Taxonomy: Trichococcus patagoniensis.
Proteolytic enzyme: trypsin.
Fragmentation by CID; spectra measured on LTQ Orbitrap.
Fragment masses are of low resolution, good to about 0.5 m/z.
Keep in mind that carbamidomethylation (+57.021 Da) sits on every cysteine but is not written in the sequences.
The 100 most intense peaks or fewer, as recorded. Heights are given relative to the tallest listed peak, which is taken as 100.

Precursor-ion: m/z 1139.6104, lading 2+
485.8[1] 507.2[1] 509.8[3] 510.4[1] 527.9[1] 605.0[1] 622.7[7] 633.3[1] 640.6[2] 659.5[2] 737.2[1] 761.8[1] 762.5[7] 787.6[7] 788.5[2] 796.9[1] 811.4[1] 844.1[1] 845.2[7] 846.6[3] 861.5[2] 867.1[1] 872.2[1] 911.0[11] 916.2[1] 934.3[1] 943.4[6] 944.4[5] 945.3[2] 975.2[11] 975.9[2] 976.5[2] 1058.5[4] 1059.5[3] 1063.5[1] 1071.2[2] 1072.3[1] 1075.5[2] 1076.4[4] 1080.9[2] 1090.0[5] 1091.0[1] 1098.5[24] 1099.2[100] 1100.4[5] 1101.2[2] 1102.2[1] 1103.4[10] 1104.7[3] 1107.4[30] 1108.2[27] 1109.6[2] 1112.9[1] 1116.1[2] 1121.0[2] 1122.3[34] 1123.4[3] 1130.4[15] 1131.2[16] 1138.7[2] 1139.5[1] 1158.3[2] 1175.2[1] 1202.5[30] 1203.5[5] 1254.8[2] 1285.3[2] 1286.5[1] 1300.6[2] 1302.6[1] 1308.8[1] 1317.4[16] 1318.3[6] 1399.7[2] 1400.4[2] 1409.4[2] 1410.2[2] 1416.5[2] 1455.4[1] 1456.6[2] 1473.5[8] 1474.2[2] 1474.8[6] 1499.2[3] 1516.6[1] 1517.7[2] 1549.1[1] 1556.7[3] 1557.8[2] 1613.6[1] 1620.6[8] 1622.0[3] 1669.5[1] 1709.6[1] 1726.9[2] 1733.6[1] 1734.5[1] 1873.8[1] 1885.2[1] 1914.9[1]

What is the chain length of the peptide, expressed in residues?
20 residues long.

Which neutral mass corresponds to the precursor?
From (m/z − 1.00728) × 2 we get 2277.206 Da.

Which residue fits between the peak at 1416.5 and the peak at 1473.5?
Gap 57.0: glycine (G), residue mass 57.0.

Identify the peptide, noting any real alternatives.
QSIESLFGVDVKNVNIM[+15.9949]NVR (confidence 99%)

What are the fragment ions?
1202.5  y10
1317.4  y11
1131.2  precursor-NH3++
1130.4  precursor-H2O++
911.0  y16++
975.2  y8
1103.4  y9
1620.6  y14
1473.5  y13
845.2  b8-NH3
943.4  b9-H2O
1318.3  y11 isotope
1203.5  y10 isotope
1076.4  b10
1416.5  y12
1075.5  y19++